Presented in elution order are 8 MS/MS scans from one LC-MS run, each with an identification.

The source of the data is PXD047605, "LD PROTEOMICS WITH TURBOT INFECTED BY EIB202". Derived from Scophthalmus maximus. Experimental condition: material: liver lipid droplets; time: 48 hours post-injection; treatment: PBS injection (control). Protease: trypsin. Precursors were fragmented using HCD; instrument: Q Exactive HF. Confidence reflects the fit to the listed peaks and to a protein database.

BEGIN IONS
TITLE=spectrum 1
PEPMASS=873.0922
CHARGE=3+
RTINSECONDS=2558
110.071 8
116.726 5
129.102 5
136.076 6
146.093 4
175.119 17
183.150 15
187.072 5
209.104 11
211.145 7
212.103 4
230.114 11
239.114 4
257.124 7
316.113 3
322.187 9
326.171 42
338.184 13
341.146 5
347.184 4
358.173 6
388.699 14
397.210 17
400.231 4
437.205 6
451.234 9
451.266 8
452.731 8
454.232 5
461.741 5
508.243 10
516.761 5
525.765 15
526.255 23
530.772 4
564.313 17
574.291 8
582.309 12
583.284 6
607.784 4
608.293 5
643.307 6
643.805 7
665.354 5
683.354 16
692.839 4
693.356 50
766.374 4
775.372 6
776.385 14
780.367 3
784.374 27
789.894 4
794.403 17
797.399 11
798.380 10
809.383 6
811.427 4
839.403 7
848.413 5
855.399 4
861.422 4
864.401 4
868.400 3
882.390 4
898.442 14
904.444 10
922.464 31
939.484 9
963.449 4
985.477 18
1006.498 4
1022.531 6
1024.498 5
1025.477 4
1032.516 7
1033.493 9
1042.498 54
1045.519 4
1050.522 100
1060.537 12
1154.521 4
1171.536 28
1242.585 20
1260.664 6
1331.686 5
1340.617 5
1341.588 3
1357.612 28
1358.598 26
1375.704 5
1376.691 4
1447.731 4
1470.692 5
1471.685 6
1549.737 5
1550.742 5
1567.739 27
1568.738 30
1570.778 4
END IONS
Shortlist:
- HAIELETQQPLDAEGSTNTMLYR - 99%
Elemental formula: C111H177N31O40S
Fragment annotation:
m/z 110.071: Imm-H
m/z 136.076: Imm-Y
m/z 175.119: y1+
m/z 183.150: int. PL-CO
m/z 187.072: int. DA
m/z 209.104: b2+
m/z 211.145: int. PL
m/z 212.103: int. TQ-H2O
m/z 230.114: int. TQ
m/z 257.124: int. QQ
m/z 316.113: int. DAE
m/z 322.187: b3+
m/z 326.171: int. PLD
m/z 338.184: y2+
m/z 347.184: b6++
m/z 358.173: int. TQQ
m/z 388.699: b7-H2O++
m/z 397.210: int. PLDA
m/z 451.234: b4+
m/z 451.266: y3+
m/z 452.731: b8-H2O++
m/z 454.232: int. QPLD
m/z 461.741: b8++
m/z 516.761: b9-H2O++
m/z 525.765: b9++
m/z 526.255: int. PLDAE
m/z 564.313: b5+
m/z 574.291: b10++
m/z 582.309: y4+
m/z 665.354: y5-H2O+
m/z 683.354: y5+
m/z 693.356: b6+
m/z 775.372: y14-H2O++
m/z 776.385: b7-H2O+
m/z 780.367: y6-NH3+
m/z 784.374: y14++
m/z 794.403: b7+
m/z 797.399: y6+
m/z 839.403: y15-H2O++
m/z 848.413: y15++
m/z 898.442: y7+
m/z 904.444: b8-H2O+
m/z 922.464: b8+
m/z 985.477: y8+
m/z 1022.531: a9+
m/z 1024.498: y9-H2O+
m/z 1025.477: y9-NH3+
m/z 1032.516: b9-H2O+
m/z 1033.493: b9-NH3+
m/z 1042.498: y9+
m/z 1050.522: b9+
m/z 1154.521: y10-NH3+
m/z 1171.536: y10+
m/z 1242.585: y11+
m/z 1260.664: b11+
m/z 1357.612: y12+
m/z 1375.704: b12+
m/z 1470.692: y13+
m/z 1471.685: y13+ M+1
m/z 1549.737: y14-H2O+
m/z 1550.742: y14-NH3+
m/z 1567.739: y14+
m/z 1568.738: y14+ M+1

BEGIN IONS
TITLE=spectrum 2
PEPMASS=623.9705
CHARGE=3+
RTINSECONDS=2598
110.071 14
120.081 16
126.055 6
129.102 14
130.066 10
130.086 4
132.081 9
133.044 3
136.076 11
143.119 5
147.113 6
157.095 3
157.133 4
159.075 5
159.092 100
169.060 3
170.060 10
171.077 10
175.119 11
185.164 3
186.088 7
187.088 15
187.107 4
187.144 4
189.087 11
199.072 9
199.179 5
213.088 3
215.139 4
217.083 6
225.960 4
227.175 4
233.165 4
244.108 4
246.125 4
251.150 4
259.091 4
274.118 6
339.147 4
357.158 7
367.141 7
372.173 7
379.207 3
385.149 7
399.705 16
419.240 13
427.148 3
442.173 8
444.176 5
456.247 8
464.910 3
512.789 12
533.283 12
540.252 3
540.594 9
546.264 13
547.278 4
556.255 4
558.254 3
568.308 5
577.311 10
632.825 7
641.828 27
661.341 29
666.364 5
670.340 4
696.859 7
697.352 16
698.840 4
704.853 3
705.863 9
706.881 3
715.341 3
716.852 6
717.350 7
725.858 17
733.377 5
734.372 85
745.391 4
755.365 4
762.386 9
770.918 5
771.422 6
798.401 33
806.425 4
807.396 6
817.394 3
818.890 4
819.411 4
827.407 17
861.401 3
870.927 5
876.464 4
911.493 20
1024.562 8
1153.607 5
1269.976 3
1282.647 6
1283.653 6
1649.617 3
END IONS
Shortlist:
- ESWGQEEILHQNPFR - 99%
Elemental formula: C83H120N24O26
Fragment annotation:
m/z 110.071: Imm-H
m/z 120.081: Imm-F
m/z 159.092: Imm-W
m/z 175.119: y1+
m/z 186.088: int. GQ
m/z 189.087: a2+
m/z 199.072: b2-H2O+
m/z 199.179: int. IL-CO
m/z 217.083: b2+
m/z 227.175: int. IL
m/z 244.108: int. WG
m/z 246.125: int. SW-CO
m/z 251.150: int. LH
m/z 259.091: int. EE
m/z 274.118: int. SW
m/z 379.207: int. LHQ
m/z 385.149: b3-H2O+
m/z 399.705: y6++
m/z 419.240: y3+
m/z 442.173: b4-H2O+
m/z 444.176: int. GQEE
m/z 456.247: y7++
m/z 512.789: y8++
m/z 533.283: y4+
m/z 568.308: y9-H2O++
m/z 577.311: y9++
m/z 632.825: y10-H2O++
m/z 641.828: y10++
m/z 661.341: y5+
m/z 696.859: y11-H2O++
m/z 697.352: y11-NH3++
m/z 705.863: y11++
m/z 725.858: y12-NH3++
m/z 734.372: y12++
m/z 798.401: y6+
m/z 818.890: y13-NH3++
m/z 827.407: y13++
m/z 870.927: y14++
m/z 911.493: y7+
m/z 1024.562: y8+
m/z 1153.607: y9+
m/z 1282.647: y10+
m/z 1283.653: y10+ M+1

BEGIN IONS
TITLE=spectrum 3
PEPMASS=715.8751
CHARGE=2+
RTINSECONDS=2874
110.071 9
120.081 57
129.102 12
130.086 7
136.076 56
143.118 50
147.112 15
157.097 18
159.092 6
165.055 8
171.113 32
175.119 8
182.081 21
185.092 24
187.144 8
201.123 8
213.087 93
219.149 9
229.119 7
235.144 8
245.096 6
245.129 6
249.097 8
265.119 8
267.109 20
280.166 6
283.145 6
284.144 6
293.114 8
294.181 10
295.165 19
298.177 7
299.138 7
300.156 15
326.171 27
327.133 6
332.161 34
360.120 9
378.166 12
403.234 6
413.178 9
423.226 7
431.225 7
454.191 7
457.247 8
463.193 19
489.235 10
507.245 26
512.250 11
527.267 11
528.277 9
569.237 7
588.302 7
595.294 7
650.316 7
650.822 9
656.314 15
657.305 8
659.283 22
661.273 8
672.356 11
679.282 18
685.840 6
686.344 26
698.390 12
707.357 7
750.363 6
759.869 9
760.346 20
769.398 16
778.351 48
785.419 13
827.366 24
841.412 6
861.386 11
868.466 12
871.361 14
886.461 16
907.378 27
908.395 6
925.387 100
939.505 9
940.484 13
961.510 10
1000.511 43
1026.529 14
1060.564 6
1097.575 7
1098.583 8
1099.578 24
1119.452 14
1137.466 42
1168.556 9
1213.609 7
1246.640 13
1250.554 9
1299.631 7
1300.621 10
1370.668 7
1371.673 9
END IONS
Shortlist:
- SPFVNTVSAAYFK - 90%
Elemental formula: C68H99N15O19
Fragment annotation:
m/z 120.081: Imm-F
m/z 129.102: y1-H2O+
m/z 130.086: y1-NH3+
m/z 136.076: Imm-Y
m/z 147.112: y1+
m/z 157.097: a2+
m/z 185.092: b2+
m/z 294.181: y2+
m/z 332.161: b3+
m/z 403.234: a4+
m/z 431.225: b4+
m/z 457.247: y3+
m/z 527.267: b5-H2O+
m/z 528.277: y4+
m/z 672.356: y12++
m/z 686.344: y6+
m/z 707.357: prec-NH3++
m/z 785.419: y7+
m/z 868.466: y8-H2O+
m/z 886.461: y8+
m/z 1000.511: y9+
m/z 1099.578: y10+
m/z 1246.640: y11+
Looks chimeric with: AVEYYFASDASAVIEHTNR (3+), giving b2+ 171.113, y1+ 175.119, b3+ 300.156, y5+ 656.314, y6+ 769.398, y8+ 939.505, y9+ 1026.529, y10+ 1097.575, y12+ 1299.631, y13+ 1370.668

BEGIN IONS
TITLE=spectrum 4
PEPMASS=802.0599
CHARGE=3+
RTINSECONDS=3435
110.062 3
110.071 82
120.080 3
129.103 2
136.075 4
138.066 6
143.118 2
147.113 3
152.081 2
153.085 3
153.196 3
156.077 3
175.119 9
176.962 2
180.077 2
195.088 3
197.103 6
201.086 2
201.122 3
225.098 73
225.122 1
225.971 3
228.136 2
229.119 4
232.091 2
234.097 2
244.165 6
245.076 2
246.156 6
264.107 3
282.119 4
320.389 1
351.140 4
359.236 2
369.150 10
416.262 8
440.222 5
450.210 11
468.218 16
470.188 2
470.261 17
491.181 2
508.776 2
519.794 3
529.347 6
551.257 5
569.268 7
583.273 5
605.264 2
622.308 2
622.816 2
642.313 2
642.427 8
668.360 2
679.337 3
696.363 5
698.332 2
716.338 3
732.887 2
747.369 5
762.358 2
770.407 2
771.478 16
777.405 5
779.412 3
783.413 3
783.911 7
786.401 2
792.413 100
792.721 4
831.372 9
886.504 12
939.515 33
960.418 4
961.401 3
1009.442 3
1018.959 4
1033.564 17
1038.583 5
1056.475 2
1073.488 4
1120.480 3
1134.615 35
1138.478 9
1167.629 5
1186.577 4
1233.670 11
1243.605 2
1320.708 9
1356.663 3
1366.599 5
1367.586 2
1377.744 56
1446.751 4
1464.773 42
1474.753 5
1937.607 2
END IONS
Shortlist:
- ASATGM(ox)IVM(ox)DEVEVPEENLLPK - 90%
Elemental formula: C102H170N24O38S2
Fragment annotation:
m/z 129.103: y1-H2O+
m/z 147.113: y1+
m/z 244.165: y2+
m/z 470.261: y8++
m/z 519.794: y9++
m/z 747.369: b8+
m/z 939.515: y8+
m/z 1009.442: b10+
m/z 1038.583: y9+
m/z 1120.480: b11-H2O+
m/z 1138.478: b11+
m/z 1167.629: y10+
m/z 1366.599: b13+
m/z 1377.744: y12-H2O+
Looks chimeric with: HSGSVTFDEILGIAR (2+), giving y1+ 175.119, b2+ 225.098, y2+ 246.156, b3+ 282.119, b4+ 369.150, y4+ 416.262, b5+ 468.218, y5+ 529.347, b6+ 569.268, y6+ 642.427, b7+ 716.338, y7+ 771.478, y8+ 886.504, y9+ 1033.564, b10+ 1073.488, y10+ 1134.615, b11+ 1186.577, y12+ 1320.708, y14+ 1464.773

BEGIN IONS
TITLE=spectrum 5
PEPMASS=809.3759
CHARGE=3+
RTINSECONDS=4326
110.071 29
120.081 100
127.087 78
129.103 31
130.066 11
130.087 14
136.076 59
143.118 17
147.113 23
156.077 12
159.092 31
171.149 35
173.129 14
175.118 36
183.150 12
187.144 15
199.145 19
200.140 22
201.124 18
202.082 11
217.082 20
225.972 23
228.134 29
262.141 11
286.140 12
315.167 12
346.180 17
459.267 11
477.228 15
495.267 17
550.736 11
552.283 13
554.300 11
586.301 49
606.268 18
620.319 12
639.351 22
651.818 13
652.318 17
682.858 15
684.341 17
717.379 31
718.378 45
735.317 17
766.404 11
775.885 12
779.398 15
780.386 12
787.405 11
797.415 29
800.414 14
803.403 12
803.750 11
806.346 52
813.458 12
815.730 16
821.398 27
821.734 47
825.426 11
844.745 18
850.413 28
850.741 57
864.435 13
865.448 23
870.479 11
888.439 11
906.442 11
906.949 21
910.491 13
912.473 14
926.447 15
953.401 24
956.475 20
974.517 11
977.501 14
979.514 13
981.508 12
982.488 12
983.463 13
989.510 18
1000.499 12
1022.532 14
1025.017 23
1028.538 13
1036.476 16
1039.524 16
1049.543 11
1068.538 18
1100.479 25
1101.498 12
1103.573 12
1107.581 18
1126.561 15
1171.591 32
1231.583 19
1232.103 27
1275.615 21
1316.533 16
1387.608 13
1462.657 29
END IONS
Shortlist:
- WADTPLLLEASEFM(ox)AEESQDK - 99%
Elemental formula: C106H160N24O39S; Protein: UDP-glucose ceramide glucosyltransferase-like 1 (uggt1, A0A8D3CES2); Species: Scophthalmus maximus
Fragment annotation:
m/z 120.081: Imm-F
m/z 129.103: y1-H2O+
m/z 130.087: y1-NH3+
m/z 147.113: y1+
m/z 159.092: Imm-W
m/z 262.141: y2+
m/z 477.228: y4+
m/z 550.736: y9++
m/z 606.268: y5+
m/z 684.341: b6+
m/z 735.317: y6+
m/z 779.398: b7-H2O+
m/z 797.415: b7+
m/z 806.346: y7+
m/z 910.491: b8+
m/z 953.401: y8+
m/z 1316.533: y11+
Looks chimeric with: EVGFPEGVVNILPGM(ox)GPSAGAAIAR (3+), giving y1+ 175.118, b3+ 286.140, y9+ 813.458, y10+ 870.479, y13+ 1171.591

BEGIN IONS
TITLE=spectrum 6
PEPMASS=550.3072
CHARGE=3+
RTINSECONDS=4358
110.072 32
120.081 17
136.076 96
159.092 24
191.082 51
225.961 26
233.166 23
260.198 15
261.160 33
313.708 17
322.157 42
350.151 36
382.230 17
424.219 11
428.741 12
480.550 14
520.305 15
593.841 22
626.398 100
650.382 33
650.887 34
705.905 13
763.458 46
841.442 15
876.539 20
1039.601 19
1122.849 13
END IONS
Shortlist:
- YWLFYLHPILQR - 99%
Elemental formula: C84H117N19O16
Fragment annotation:
m/z 110.072: Imm-H
m/z 120.081: Imm-F
m/z 136.076: Imm-Y
m/z 159.092: Imm-W
m/z 233.166: int. LF-CO
m/z 261.160: int. LF
m/z 313.708: y5++
m/z 322.157: a2+
m/z 350.151: b2+
m/z 382.230: y6++
m/z 520.305: y8++
m/z 593.841: y9++
m/z 626.398: y5+
m/z 650.382: y10++
m/z 650.887: y10++ M+1
m/z 763.458: y6+
m/z 876.539: y7+
m/z 1039.601: y8+

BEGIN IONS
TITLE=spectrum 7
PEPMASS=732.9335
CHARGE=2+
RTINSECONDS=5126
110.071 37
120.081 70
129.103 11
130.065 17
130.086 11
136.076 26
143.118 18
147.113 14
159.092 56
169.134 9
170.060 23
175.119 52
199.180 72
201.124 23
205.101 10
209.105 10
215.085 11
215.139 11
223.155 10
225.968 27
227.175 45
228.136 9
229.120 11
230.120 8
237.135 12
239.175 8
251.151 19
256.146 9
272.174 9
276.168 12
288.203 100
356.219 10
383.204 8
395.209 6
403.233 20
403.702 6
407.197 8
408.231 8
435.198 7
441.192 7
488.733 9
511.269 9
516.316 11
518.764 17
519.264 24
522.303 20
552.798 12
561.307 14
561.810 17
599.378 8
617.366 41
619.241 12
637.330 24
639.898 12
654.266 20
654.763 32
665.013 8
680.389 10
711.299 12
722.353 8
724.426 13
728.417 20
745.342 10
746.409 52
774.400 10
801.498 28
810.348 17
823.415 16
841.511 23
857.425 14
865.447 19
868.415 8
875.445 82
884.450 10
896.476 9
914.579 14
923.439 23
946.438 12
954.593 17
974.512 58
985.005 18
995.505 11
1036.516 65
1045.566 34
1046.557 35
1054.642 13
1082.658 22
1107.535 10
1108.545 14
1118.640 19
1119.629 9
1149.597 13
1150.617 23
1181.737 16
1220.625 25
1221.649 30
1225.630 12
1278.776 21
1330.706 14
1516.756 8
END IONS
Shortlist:
- WPVQLLETLLPR - 90%
Elemental formula: C70H113N17O17
Fragment annotation:
m/z 159.092: Imm-W
m/z 175.119: y1+
m/z 256.146: a2+
m/z 272.174: y2+
m/z 383.204: b3+
m/z 511.269: b4+
m/z 599.378: y5+
m/z 639.898: y11++
m/z 724.426: prec-NH3++
m/z 728.417: y6+
m/z 841.511: y7+
m/z 954.593: y8+
m/z 1082.658: y9+
m/z 1181.737: y10+
m/z 1278.776: y11+
Looks chimeric with: IIEVSHWGNIAVEETIDLR (3+), giving b2+ 227.175, y2+ 288.203, b3+ 356.219, y3+ 403.233, y4+ 516.316, y5+ 617.366, y6+ 746.409, y7+ 875.445, y8+ 974.512, b9+ 1036.516, b10+ 1149.597

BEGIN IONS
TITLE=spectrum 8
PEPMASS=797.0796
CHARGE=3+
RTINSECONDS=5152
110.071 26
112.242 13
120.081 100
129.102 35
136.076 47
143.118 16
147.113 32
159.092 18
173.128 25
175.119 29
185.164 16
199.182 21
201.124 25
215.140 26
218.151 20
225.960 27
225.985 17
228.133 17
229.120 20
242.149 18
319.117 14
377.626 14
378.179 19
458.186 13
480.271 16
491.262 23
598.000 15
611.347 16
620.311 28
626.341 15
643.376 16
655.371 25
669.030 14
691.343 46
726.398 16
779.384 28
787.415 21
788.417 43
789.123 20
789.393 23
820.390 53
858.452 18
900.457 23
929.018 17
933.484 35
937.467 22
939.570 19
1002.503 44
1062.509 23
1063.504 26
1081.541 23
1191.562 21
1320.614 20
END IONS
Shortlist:
- ITTLDVVSIQQEEIEAEIC(cam)AK - 99%
Elemental formula: C102H173N25O38S
Fragment annotation:
m/z 129.102: y1-H2O+
m/z 147.113: y1+
m/z 201.124: y2-NH3+
m/z 215.140: b2+
m/z 218.151: y2+
m/z 378.179: y3+
m/z 491.262: y4+
m/z 620.311: y5+
m/z 643.376: b6+
m/z 691.343: y6+
m/z 820.390: y7+
m/z 933.484: y8+
m/z 1062.509: y9+
m/z 1063.504: y9+ M+1
m/z 1191.562: y10+